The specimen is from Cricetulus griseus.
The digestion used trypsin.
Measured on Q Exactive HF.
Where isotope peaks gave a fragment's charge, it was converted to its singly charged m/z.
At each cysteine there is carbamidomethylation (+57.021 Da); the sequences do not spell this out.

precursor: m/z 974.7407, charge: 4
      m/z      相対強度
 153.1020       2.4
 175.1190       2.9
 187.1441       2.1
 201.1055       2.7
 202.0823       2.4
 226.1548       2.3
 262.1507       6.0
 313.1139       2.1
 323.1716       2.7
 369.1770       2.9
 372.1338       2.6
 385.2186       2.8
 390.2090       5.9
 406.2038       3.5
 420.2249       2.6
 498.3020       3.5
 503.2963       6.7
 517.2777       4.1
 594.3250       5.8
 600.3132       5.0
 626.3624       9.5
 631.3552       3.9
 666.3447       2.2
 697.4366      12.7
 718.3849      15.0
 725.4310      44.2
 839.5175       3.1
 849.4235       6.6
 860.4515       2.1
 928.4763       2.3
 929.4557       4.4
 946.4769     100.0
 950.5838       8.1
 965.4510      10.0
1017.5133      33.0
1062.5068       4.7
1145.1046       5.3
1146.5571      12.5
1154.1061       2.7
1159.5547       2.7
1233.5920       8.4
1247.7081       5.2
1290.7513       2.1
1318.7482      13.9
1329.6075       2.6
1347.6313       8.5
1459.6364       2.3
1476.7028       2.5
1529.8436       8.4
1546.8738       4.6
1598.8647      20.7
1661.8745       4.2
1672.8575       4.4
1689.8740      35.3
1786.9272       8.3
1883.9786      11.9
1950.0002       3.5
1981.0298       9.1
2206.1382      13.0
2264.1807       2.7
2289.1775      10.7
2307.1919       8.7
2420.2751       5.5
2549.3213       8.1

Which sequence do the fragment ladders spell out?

The precursor's neutral mass is 3894.934 Da, given m/z 974.7407 and charge 4+.

With water plus a proton (19.018) as the starting point, the y ladder from the C-terminus reads:
y1 175.1190: +156.1012 = R
y2 262.1507: +87.0317 = S
y3 390.2090: +128.0583 = Q
y4 503.2963: +113.0873 = L/I
y5 631.3552: +128.0589 = Q
y6 718.3849: +87.0297 = S
y7 849.4235: +131.0386 = M
y8 946.4769: +97.0534 = P
y9 1017.5133: +71.0364 = A
y10 1146.5571: +129.0438 = E
y11 1233.5920: +87.0349 = S
y12 1347.6313: +114.0393 = N
Subtract the last y ion from the whole peptide (MH+): 2548.31 = an open gap

Series: b; read from: N-terminus; start: a proton (1.007):
b? 385.2186: +384.2113 = an open gap
b? 498.3020: +113.0834 = L/I
b? 626.3624: +128.0604 = Q
b? 725.4310: +99.0686 = V
b? 950.5838: +225.1528 = a gap (could be K + P, in either order)
b? 1247.7081: +297.1243 = an open gap
b? 1318.7482: +71.0401 = A
b? 1529.8436: +211.0954 = a gap (could be N + P, in either order)
b? 1689.8740: +160.0304 = C(+57.02)
b? 1786.9272: +97.0532 = P
b? 1883.9786: +97.0514 = P
b? 1981.0298: +97.0512 = P
b? 2206.1382: +225.1084 = a gap (could be P + Q, in either order)
b? 2307.1919: +101.0537 = T
b? 2420.2751: +113.0832 = L/I
b? 2549.3213: +129.0462 = E

These singly charged ions give only part of the sequence: {384.2113}LQV{225.1528}{297.1243}A{211.0954}CPPP{225.1084}TLENSEAPMSQLQSR. L = Leu or Ile.

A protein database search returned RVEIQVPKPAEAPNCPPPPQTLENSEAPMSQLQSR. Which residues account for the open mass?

RVE accounts for the 384.2113 gap (calc. 384.212).
PK accounts for the 225.1528 gap (calc. 225.148).
PAE accounts for the 297.1243 gap (calc. 297.132).
PN accounts for the 211.0954 gap (calc. 211.096).
PQ accounts for the 225.1084 gap (calc. 225.111).
Whole peptide: calculated 3894.936 Da, measured 3894.934.

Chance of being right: 0.99
Fragment matches: y1 175.1190; int(NS) 202.0823; int(PK) 226.1548; y2 262.1507; int(PPQ) 323.1716; int(PAEA) 369.1770; int(PNC) 372.1338; b3 385.2186; y3 390.2090; int(PPPQ) 420.2249; b4 498.3020; y4 503.2963; int(PPPPQ) 517.2777; int(PKPAEA) 594.3250; b5 626.3624; y5 631.3552; int(PPQTLE) 666.3447; a6 697.4366; y6 718.3849; b6 725.4310; y7 849.4235; y8-NH3 929.4557; y8 946.4769; b8 950.5838; y9 1017.5133; b21-H2O++ 1145.1046; y10 1146.5571; b21++ 1154.1061; y11 1233.5920; b11 1247.7081; a12 1290.7513; b12 1318.7482; y12 1347.6313; y13-NH3 1459.6364; b14 1529.8436; a15 1661.8745; b15-NH3 1672.8575; b15 1689.8740; b16 1786.9272; b17 1883.9786; b18 1981.0298; b20 2206.1382; b21-H2O 2289.1775; b21 2307.1919; b22 2420.2751; b23 2549.3213